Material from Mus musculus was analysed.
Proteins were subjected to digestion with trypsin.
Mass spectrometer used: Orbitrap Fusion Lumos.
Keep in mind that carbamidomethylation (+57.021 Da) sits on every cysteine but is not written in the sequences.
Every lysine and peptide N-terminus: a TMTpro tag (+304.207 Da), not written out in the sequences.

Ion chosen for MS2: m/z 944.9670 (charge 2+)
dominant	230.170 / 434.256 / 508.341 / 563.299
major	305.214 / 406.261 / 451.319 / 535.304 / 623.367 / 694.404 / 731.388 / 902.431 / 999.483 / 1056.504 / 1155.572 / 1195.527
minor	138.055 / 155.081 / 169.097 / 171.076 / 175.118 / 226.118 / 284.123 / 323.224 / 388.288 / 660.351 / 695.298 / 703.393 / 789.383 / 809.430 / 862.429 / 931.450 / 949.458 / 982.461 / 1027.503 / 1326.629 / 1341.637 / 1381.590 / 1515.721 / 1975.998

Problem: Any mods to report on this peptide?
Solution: Yes. The peptide carries the following: deamidation on N10.

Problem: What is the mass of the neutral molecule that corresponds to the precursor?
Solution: Applying (m/z − 1.00728) × 2 yields 1887.919 Da.

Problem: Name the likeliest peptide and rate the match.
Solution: {"EEPAMSMDAN[Deamidated]GK": "99%"}

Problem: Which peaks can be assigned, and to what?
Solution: {"169.097": "int(PA)", "305.214": "tag ion", "406.261": "a1", "434.256": "b1", "451.319": "y1", "508.341": "y2", "535.304": "a2", "563.299": "b2", "623.367": "y3", "660.351": "b3", "694.404": "y4", "703.393": "a4", "731.388": "b4", "809.430": "y5", "862.429": "b5", "931.450": "b6-H2O", "949.458": "b6", "1027.503": "y7", "1195.527": "b8", "1326.629": "y10", "1381.590": "b10"}

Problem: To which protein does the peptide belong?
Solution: Coatomer subunit beta' (Copb2, O55029), residues 302 to 313.

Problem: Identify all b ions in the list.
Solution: b1, b2, b3, b4, b5, b6, b8 and b10.

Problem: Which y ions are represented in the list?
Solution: y1, y2, y3, y4, y5, y7 and y10.

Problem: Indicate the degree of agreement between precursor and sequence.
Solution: Taking 944.9674 as the calculated m/z, the error equals -0.5 ppm.